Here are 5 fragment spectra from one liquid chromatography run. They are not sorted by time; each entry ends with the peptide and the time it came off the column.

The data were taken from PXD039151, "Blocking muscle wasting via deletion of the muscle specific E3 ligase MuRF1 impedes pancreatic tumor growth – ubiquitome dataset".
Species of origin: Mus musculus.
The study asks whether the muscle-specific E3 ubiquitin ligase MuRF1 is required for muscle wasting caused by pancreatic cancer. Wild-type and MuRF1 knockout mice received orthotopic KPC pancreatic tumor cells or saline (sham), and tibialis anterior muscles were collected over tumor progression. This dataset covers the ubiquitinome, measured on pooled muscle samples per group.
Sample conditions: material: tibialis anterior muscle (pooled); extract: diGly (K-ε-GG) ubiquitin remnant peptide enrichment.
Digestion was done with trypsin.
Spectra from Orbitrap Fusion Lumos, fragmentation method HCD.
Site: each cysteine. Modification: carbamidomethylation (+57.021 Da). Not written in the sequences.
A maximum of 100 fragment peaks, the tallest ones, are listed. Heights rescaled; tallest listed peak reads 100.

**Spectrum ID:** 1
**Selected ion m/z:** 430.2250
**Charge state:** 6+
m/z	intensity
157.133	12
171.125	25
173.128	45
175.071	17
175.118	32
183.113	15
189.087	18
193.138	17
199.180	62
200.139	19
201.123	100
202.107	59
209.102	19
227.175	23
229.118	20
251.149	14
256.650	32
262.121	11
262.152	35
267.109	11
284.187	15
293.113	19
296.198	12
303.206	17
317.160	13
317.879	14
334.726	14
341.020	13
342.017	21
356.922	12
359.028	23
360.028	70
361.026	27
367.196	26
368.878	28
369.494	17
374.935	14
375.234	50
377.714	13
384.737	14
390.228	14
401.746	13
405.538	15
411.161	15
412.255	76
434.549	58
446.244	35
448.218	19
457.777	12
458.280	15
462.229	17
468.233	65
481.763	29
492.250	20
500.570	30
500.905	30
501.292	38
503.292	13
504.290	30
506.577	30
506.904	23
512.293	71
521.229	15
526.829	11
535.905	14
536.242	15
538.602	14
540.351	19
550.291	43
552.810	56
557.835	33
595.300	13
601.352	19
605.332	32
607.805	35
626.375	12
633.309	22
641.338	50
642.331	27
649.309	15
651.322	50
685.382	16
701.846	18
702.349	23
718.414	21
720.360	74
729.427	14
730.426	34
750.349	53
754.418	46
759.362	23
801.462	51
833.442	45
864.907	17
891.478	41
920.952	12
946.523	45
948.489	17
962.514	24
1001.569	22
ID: ILAKYEIDLDTSDHAHLEHISR
Reliability: secure
Labelled peaks: 175.118 -> y1, 262.152 -> y2, 375.234 -> y3, 512.293 -> y4, 256.650 -> y4^2+, 641.338 -> y5, 754.418 -> y6, 377.714 -> y6^2+, 891.478 -> y7, 446.244 -> y7^2+, 962.514 -> y8, 481.763 -> y8^2+, 550.291 -> y9^2+, 367.196 -> y9^3+, 607.805 -> y10^2+, 405.538 -> y10^3+, 651.322 -> y11^2+, 434.549 -> y11^3+, 701.846 -> y12^2+, 468.233 -> y12^3+, 759.362 -> y13^2+, 506.577 -> y13^3+, 227.175 -> b2, 718.414 -> b6, 946.523 -> b8, 750.349 -> y13-H2O^2+, 864.907 -> y15-NH3^2+, 920.952 -> y16-H2O^2+, 199.180 -> a2, 411.161 -> internal-SDHA, 702.349 -> y12^2+ M+1
Retention time: 44.4 min

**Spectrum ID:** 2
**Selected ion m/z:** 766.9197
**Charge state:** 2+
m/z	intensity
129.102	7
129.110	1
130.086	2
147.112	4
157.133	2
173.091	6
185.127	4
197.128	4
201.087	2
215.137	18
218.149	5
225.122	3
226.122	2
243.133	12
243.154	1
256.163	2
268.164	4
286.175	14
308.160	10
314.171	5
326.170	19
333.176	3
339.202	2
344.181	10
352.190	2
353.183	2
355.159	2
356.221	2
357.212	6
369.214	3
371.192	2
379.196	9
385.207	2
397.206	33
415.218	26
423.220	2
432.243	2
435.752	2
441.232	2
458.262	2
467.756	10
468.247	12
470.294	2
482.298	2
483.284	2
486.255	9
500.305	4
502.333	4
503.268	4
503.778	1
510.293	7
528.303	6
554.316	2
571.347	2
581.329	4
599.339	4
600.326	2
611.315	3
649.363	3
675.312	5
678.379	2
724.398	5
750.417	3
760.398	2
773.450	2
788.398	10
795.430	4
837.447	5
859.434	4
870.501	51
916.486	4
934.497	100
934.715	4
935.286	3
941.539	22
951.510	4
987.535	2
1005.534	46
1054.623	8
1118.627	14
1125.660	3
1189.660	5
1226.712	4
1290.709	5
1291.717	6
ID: EITALAPSTM[+15.9949]K[+114.0429]IK
Reliability: secure
Labelled peaks: 147.112 -> y1, 502.333 -> y3, 649.363 -> y4, 750.417 -> y5, 837.447 -> y6, 934.497 -> y7, 467.756 -> y7^2+, 1005.534 -> y8, 503.268 -> y8^2+, 1118.627 -> y9, 1189.660 -> y10, 1290.709 -> y11, 243.133 -> b2, 344.181 -> b3, 415.218 -> b4, 528.303 -> b5, 599.339 -> b6, 129.102 -> y1-H2O, 130.086 -> y1-NH3, 773.450 -> y6-CH4SO, 870.501 -> y7-CH4SO, 916.486 -> y7-H2O, 435.752 -> y7-CH4SO^2+, 941.539 -> y8-CH4SO, 987.535 -> y8-H2O, 1054.623 -> y9-CH4SO, 1125.660 -> y10-CH4SO, 1226.712 -> y11-CH4SO, 225.122 -> b2-H2O, 326.170 -> b3-H2O, 397.206 -> b4-H2O, 510.293 -> b5-H2O, 581.329 -> b6-H2O, 678.379 -> b7-H2O, 215.137 -> a2, 500.305 -> a5, 571.347 -> a6, 157.133 -> internal-AL-CO, 173.091 -> internal-TA, 185.127 -> internal-AL, 256.163 -> internal-ALA, 268.164 -> internal-ITA-H2O, 286.175 -> internal-ITA, 357.212 -> internal-TALA, 369.214 -> internal-LAPS, 675.312 -> internal-PSTM[+15.9949]K[+114.0429], 788.398 -> internal-PSTM[+15.9949]K[+114.0429]I, 1291.717 -> y11 M+1
Retention time: 39.9 min

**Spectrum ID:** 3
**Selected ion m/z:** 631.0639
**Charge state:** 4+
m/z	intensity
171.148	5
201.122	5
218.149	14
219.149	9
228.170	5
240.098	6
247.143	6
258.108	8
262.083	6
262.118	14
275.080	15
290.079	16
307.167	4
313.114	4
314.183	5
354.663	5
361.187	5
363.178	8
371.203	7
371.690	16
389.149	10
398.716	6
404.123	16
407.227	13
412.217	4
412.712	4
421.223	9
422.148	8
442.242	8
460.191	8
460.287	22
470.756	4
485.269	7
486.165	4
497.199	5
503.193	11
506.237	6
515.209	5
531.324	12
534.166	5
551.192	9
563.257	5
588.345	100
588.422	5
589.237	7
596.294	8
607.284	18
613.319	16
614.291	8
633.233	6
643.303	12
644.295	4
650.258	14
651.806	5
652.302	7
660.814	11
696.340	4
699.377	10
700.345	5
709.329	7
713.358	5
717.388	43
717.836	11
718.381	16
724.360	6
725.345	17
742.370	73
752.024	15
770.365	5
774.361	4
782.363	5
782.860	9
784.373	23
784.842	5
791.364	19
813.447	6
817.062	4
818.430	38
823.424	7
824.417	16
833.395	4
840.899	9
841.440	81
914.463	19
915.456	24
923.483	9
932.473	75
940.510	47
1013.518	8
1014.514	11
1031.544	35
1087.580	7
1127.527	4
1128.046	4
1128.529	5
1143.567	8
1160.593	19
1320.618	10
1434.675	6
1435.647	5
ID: VKEQQEVVFNCEVNTEGAK[+114.0429]AK
Reliability: secure
Labelled peaks: 218.149 -> y2, 460.287 -> y3, 531.324 -> y4, 588.345 -> y5, 717.388 -> y6, 818.430 -> y7, 932.473 -> y8, 1031.544 -> y9, 1160.593 -> y10, 1320.618 -> y11, 660.814 -> y11^2+, 1434.675 -> y12, 717.836 -> y12^2+, 791.364 -> y13^2+, 840.899 -> y14^2+, 228.170 -> b2, 485.269 -> b4, 613.319 -> b5, 307.167 -> b5^2+, 742.370 -> b6, 371.690 -> b6^2+, 841.440 -> b7, 421.223 -> b7^2+, 940.510 -> b8, 470.756 -> b8^2+, 1087.580 -> b9, 201.122 -> y2-NH3, 699.377 -> y6-H2O, 914.463 -> y8-H2O, 915.456 -> y8-NH3, 1014.514 -> y9-NH3, 1143.567 -> y10-NH3, 651.806 -> y11-H2O^2+, 652.302 -> y11-NH3^2+, 709.329 -> y12-NH3^2+, 782.363 -> y13-H2O^2+, 782.860 -> y13-NH3^2+, 596.294 -> b5-NH3, 724.360 -> b6-H2O, 725.345 -> b6-NH3, 363.178 -> b6-NH3^2+, 823.424 -> b7-H2O, 824.417 -> b7-NH3, 412.217 -> b7-H2O^2+, 412.712 -> b7-NH3^2+, 923.483 -> b8-NH3, 813.447 -> a7, 219.149 -> internal-VF-CO, 240.098 -> internal-EQ-H2O, 247.143 -> internal-VF, 258.108 -> internal-EQ, 262.083 -> internal-CE-CO, 262.118 -> internal-FN, 275.080 -> internal-NC, 290.079 -> internal-CE, 314.183 -> internal-AK[+114.0429], 361.187 -> internal-VFN, 371.203 -> internal-GAK[+114.0429], 389.149 -> internal-CEV, 404.123 -> internal-NCE, 422.148 -> internal-FNC, 442.242 -> internal-GAK[+114.0429]A, 503.193 -> internal-NCEV, 515.209 -> internal-EQQE, 551.192 -> internal-FNCE
Retention time: 35.4 min

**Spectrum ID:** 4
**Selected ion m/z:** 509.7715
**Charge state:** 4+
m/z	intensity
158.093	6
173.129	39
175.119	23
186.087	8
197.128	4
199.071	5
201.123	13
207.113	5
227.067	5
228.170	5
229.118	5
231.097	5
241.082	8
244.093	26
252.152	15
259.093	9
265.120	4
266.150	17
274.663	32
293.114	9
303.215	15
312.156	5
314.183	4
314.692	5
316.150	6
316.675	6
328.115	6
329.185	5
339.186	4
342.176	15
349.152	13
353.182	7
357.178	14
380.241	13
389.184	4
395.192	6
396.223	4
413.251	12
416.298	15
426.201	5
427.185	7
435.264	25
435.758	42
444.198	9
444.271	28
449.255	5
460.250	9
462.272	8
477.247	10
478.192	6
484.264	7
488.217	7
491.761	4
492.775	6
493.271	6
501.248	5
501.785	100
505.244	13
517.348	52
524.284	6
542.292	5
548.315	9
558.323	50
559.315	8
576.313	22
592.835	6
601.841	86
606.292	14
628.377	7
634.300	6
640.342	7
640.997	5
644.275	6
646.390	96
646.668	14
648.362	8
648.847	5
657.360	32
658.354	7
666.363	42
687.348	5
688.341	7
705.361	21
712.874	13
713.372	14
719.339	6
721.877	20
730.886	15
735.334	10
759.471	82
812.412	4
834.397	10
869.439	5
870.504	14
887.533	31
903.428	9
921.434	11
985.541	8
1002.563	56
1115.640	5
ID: VKNAYEESLDQLETLKR
Reliability: secure
Labelled peaks: 175.119 -> y1, 303.215 -> y2, 416.298 -> y3, 517.348 -> y4, 646.390 -> y5, 759.471 -> y6, 380.241 -> y6^2+, 887.533 -> y7, 444.271 -> y7^2+, 1002.563 -> y8, 501.785 -> y8^2+, 1115.640 -> y9, 558.323 -> y9^2+, 601.841 -> y10^2+, 666.363 -> y11^2+, 730.886 -> y12^2+, 812.412 -> y13^2+, 228.170 -> b2, 413.251 -> b4, 576.313 -> b5, 705.361 -> b6, 353.182 -> b6^2+, 834.397 -> b7, 921.434 -> b8, 158.093 -> y1-NH3, 628.377 -> y5-H2O, 314.692 -> y5-H2O^2+, 870.504 -> y7-NH3, 435.264 -> y7-H2O^2+, 435.758 -> y7-NH3^2+, 985.541 -> y8-NH3, 492.775 -> y8-H2O^2+, 493.271 -> y8-NH3^2+, 592.835 -> y10-H2O^2+, 657.360 -> y11-H2O^2+, 721.877 -> y12-H2O^2+, 396.223 -> b4-NH3, 687.348 -> b6-H2O, 688.341 -> b6-NH3, 903.428 -> b8-H2O, 173.129 -> internal-SL-CO, 186.087 -> internal-NA, 201.123 -> internal-SL, 229.118 -> internal-LD, 231.097 -> internal-ET, 241.082 -> internal-EE-H2O, 244.093 -> internal-DQ, 259.093 -> internal-EE, 265.120 -> internal-YE-CO, 293.114 -> internal-YE, 314.183 -> internal-KNA, 316.150 -> internal-SLD, 349.152 -> internal-NAY, 357.178 -> internal-LDQ, 477.247 -> internal-KNAY, 478.192 -> internal-NAYE
Retention time: 48.1 min

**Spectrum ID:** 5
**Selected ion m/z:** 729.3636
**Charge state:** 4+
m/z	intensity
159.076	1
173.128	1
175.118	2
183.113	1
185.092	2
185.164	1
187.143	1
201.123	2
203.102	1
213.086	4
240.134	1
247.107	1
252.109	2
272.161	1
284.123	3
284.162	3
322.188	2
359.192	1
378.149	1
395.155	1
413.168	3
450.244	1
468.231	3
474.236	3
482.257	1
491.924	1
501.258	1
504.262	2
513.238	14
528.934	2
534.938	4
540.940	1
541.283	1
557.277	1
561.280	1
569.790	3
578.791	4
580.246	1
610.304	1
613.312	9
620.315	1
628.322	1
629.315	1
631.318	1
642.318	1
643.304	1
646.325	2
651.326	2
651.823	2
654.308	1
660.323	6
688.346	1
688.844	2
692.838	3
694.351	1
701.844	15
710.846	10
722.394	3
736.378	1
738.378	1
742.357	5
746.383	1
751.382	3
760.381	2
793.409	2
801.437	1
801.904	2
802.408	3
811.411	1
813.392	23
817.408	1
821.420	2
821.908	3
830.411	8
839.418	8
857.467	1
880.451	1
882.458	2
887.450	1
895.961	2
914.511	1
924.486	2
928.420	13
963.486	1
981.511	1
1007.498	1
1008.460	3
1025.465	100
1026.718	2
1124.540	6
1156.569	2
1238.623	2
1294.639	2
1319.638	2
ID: HNKTQITTTMYTVTGLVPDAEYQFR
Reliability: secure
Labelled peaks: 175.118 -> y1, 322.188 -> y2, 450.244 -> y3, 613.312 -> y4, 742.357 -> y5, 813.392 -> y6, 928.420 -> y7, 1025.465 -> y8, 513.238 -> y8^2+, 1124.540 -> y9, 1294.639 -> y11, 252.109 -> b2, 722.394 -> b6, 924.486 -> b8, 1156.569 -> b10, 578.791 -> b10^2+, 1319.638 -> b11, 660.323 -> b11^2+, 710.846 -> b12^2+, 474.236 -> b12^3+, 760.381 -> b13^2+, 540.940 -> b14^3+, 839.418 -> b15^2+, 895.961 -> b16^2+, 610.304 -> y10-H2O^2+, 504.262 -> b9-H2O^2+, 569.790 -> b10-H2O^2+, 651.326 -> b11-H2O^2+, 701.844 -> b12-H2O^2+, 751.382 -> b13-H2O^2+, 801.904 -> b14-H2O^2+, 830.411 -> b15-H2O^2+, 887.450 -> b16-NH3^2+, 159.076 -> internal-TG, 173.128 -> internal-TV-CO, 183.113 -> internal-TV-H2O, 185.092 -> internal-PD-CO, 201.123 -> internal-TV, 203.102 -> internal-TT, 213.086 -> internal-PD, 272.161 -> internal-TGL, 284.123 -> internal-PDA, 359.192 -> internal-TVTG, 413.168 -> internal-PDAE, 651.823 -> b11-H2O^2+ M+1, 802.408 -> b14-H2O^2+ M+1
Retention time: 60.9 min